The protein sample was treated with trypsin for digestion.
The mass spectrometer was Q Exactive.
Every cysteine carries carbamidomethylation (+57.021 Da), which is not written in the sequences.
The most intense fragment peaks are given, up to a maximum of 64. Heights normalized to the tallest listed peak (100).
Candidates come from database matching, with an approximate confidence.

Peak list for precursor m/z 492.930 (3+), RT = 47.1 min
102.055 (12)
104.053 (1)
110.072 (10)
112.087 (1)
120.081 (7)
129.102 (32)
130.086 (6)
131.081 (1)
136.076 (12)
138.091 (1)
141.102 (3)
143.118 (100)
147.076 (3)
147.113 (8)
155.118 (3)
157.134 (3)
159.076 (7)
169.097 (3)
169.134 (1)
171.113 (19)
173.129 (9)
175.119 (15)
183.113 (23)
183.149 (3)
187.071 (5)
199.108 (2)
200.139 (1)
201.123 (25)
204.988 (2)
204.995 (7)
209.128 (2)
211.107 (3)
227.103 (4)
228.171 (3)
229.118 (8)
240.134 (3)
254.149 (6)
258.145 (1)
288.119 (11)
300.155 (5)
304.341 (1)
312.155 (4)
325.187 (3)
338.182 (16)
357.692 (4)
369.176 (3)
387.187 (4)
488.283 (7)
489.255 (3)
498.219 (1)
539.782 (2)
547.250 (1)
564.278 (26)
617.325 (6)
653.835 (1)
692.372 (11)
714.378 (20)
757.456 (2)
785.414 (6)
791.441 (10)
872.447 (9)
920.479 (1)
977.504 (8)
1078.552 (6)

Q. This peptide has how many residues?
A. Length: 13 residues.

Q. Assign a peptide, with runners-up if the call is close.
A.
1. GIEVTGEVKPEYR (0.99)

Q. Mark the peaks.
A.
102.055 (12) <imm(E)>
104.053 (1) <none>
110.072 (10) <none>
112.087 (1) <imm(R-NH3)>
120.081 (7) <none>
129.102 (32) <none>
130.086 (6) <none>
131.081 (1) <int(TG-CO)>
136.076 (12) <imm(Y)>
138.091 (1) <none>
141.102 (3) <none>
143.118 (100) <a2>
147.076 (3) <none>
147.113 (8) <none>
155.118 (3) <none>
157.134 (3) <none>
159.076 (7) <int(TG)>
169.097 (3) <none>
169.134 (1) <none>
171.113 (19) <b2>
173.129 (9) <int(VT-CO)>
175.119 (15) <y1>
183.113 (23) <int(VT-H2O)>
183.149 (3) <none>
187.071 (5) <int(GE)>
199.108 (2) <int(PE-CO)>
200.139 (1) <none>
201.123 (25) <int(VT)>
204.988 (2) <none>
204.995 (7) <none>
209.128 (2) <none>
211.107 (3) <int(EV-H2O)>
227.103 (4) <int(PE)>
228.171 (3) <int(VK)>
229.118 (8) <int(EV)>
240.134 (3) <int(VTG-H2O)>
254.149 (6) <none>
258.145 (1) <int(VTG)>
288.119 (11) <int(TGE)>
300.155 (5) <b3>
304.341 (1) <none>
312.155 (4) <none>
325.187 (3) <none>
338.182 (16) <y2>
357.692 (4) <none>
369.176 (3) <none>
387.187 (4) <int(EVTG)>
488.283 (7) <none>
489.255 (3) <y8^2>
498.219 (1) <none>
539.782 (2) <y9^2>
547.250 (1) <y4-NH3>
564.278 (26) <y4>
617.325 (6) <none>
653.835 (1) <y11^2>
692.372 (11) <y5>
714.378 (20) <none>
757.456 (2) <none>
785.414 (6) <none>
791.441 (10) <y6>
872.447 (9) <none>
920.479 (1) <y7>
977.504 (8) <y8>
1078.552 (6) <y9>